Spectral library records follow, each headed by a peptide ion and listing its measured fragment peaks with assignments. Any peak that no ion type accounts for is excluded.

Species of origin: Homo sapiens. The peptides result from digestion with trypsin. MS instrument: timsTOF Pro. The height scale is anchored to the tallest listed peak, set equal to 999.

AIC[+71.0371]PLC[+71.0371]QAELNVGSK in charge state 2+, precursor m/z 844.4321
359.175	449	b(3)
385.191	120	int IC[+71.0371]P
504.274	69	y(5)
569.313	136	b(5)
617.358	185	y(6)
665.346	519	y(12)++
743.367	110	b(6)
746.407	158	y(7)
752.367	999	y(13)++
817.440	205	y(8)
835.416	91	parent-H2O++
1119.550	152	y(10)
1329.684	411	y(12)
Est. probability: 99%

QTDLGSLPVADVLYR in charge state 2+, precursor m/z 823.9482
230.116	33	b(2)
440.217	84	b(4)-H2O
441.201	63	b(4)-NH3
458.226	51	b(4)
466.769	54	y(8)++
482.262	39	int PVADV
497.238	32	b(5)-H2O
498.219	65	b(5)-NH3
515.248	69	b(5)
523.307	42	y(9)++
550.335	74	y(4)
584.271	97	b(6)-H2O
585.246	90	b(6)-NH3
665.361	120	y(5)
697.352	113	b(7)-H2O
715.356	85	b(7)
736.396	52	y(6)
814.932	181	parent-H2O++
815.437	202	parent-NH3++
932.516	999	y(8)
1045.603	119	y(9)
1132.633	130	y(10)
1189.659	264	y(11)
1302.733	64	y(12)
1417.754	60	y(13)
Est. probability: 99%

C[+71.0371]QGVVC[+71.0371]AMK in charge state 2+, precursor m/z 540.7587
278.153	40	y(2)
303.112	60	b(2)
345.158	59	int VC[+71.0371]A
349.191	136	y(3)
360.133	79	b(3)
377.131	69	int C[+71.0371]AM
384.222	32	int QGVV
431.208	81	a(4)
459.207	46	b(4)
523.238	524	y(4)
622.307	484	y(5)
721.373	166	y(6)
778.396	999	y(7)
889.427	296	y(8)-NH3
906.450	119	y(8)
Est. probability: 99%